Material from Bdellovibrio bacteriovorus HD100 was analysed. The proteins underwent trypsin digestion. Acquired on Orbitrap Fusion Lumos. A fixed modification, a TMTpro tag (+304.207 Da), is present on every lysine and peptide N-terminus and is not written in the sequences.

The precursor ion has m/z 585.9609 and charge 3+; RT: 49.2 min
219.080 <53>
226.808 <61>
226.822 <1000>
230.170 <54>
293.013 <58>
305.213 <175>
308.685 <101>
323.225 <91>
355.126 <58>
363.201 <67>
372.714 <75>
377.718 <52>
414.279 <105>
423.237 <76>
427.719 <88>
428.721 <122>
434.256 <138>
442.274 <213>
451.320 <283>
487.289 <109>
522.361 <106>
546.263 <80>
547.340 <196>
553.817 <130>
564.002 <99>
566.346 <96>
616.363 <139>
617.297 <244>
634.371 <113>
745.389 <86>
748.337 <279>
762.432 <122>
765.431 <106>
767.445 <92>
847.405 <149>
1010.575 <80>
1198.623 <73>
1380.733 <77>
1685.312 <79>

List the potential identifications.
  ELSQM(+15.99)VMAEQNR 0.99

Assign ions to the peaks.
- intact tag, 305.213
- b1, 434.256
- y4, 546.263
- b2, 547.340
- b3-H2O, 616.363
- y5, 617.297
- b3, 634.371
- y6, 748.337
- b4, 762.432
- y7, 847.405

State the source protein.
ABC transporter ATP-binding protein (ssuB, Q6MJM5), residues 243 to 254.

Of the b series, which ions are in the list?
b1, b2, b3 and b4.